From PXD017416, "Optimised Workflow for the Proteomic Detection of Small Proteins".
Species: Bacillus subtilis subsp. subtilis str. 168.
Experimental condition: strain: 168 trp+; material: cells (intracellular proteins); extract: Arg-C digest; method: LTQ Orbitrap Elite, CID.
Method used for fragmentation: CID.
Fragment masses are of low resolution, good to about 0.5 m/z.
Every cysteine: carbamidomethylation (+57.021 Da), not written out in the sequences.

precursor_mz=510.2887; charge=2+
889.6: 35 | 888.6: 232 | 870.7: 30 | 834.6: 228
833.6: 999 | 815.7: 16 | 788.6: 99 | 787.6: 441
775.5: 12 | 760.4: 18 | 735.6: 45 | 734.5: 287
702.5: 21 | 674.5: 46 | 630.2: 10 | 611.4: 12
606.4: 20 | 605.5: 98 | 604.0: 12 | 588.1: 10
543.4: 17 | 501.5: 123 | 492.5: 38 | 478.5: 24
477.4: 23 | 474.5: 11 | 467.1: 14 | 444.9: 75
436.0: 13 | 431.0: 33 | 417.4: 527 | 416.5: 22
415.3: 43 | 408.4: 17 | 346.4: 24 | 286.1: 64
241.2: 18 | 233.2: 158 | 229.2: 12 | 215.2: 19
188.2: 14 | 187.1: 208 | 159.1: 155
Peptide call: SVVEKMITL
Reliability: high, 99%
PTMs: none
Calculated monoisotopic mass: 1018.5733 Da
Intensity explained: 92%
Organism: Bacillus subtilis
Measured neutral mass: 1018.563 Da
Cleavage: one end was not made by the enzyme
Peaks accounted for:
159.1,a(2)
187.1,b(2)
233.2,y(2)
286.1,b(3)
346.4,y(3)
415.3,b(4)
417.4,y(7)++
444.9,b(8)++
477.4,y(4)
501.5,parent-H2O++
543.4,b(5)
605.5,y(5)
606.4,y(5) isotope
674.5,b(6)
734.5,y(6)
735.6,y(6) isotope
787.6,b(7)
788.6,b(7) isotope
833.6,y(7)
834.6,y(7) isotope
870.7,b(8)-H2O
888.6,b(8)
889.6,b(8) isotope